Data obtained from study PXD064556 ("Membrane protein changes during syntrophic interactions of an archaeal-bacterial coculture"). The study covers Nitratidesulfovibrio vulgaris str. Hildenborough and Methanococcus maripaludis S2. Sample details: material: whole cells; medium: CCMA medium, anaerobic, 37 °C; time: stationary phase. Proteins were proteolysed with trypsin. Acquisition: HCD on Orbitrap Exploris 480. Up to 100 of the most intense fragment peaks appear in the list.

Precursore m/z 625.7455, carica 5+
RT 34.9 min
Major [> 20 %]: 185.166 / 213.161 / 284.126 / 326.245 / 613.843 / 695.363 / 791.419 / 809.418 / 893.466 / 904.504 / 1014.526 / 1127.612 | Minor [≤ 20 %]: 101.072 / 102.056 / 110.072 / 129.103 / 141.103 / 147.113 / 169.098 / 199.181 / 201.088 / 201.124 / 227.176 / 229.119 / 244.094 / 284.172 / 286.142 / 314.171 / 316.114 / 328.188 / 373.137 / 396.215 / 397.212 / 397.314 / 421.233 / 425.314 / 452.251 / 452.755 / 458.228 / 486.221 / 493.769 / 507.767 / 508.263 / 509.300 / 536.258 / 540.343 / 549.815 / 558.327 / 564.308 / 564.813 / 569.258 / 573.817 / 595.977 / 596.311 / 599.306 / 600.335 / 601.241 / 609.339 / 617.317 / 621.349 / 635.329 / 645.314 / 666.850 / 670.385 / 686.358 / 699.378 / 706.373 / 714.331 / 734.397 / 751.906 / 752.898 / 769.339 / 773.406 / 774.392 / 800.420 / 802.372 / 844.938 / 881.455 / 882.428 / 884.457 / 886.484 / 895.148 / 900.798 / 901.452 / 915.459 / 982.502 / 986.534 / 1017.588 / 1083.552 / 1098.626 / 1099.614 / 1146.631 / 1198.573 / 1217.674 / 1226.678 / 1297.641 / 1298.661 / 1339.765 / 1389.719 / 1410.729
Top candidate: VILVDTTERAQLPADLGDAEILGVVDHHK (high)
Formula: C137H226N38O45; Calculated mass: 3123.6564 Da; Explained intensity: 78%; Cleavages seen: 24 of 28; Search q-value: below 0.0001; Source protein: inorganic diphosphatase (ppaC, Q72BJ9); Species: Nitratidesulfovibrio vulgaris
Fragment matches:
101.07: imm(Q)
102.06: imm(E)
110.07: imm(H)
129.10: y1-H2O
141.10: int. PA-CO
147.11: y1
169.10: int. PA
185.17: a2
199.18: int. IL-CO
201.09: int. AE
201.12: int. DL-CO
213.16: b2
227.18: int. IL
229.12: int. DL
244.09: int. GDA
284.13: int. PAD
284.17: y2
286.14: int. DLG
314.17: int. AEI
316.11: int. DAE
326.25: b3
328.19: int. LVD
373.14: int. GDAE
396.22: y7 2+
397.21: int. LPAD
421.23: y3
425.31: b4
452.76: y8 2+
509.30: y9 2+
536.26: y4
540.34: b5
549.82: b10 2+
564.81: y10-H2O 2+
569.26: int. PADLGD
573.82: y10 2+
595.98: y17 3+
596.31: y17 3+ isotope
600.34: y11-H2O 2+
609.34: y11 2+
613.84: b11 2+
617.32: y5-H2O
635.33: y5
666.85: y12 2+
670.39: b12 2+
686.36: y13-H2O 2+
695.36: y13 2+
734.40: y6
751.91: y14 2+
773.41: y7-H2O
774.39: y7-NH3
791.42: y7
800.42: y15-H2O 2+
809.42: y15 2+
844.94: y16 2+
884.46: y17-H2O 2+
893.47: y17 2+
900.80: y25 3+
904.50: y8
1017.59: y9
1098.63: b10
1127.61: y21 2+
1146.63: y10
1217.67: y11
1226.68: b11
1339.77: b12
1389.72: y13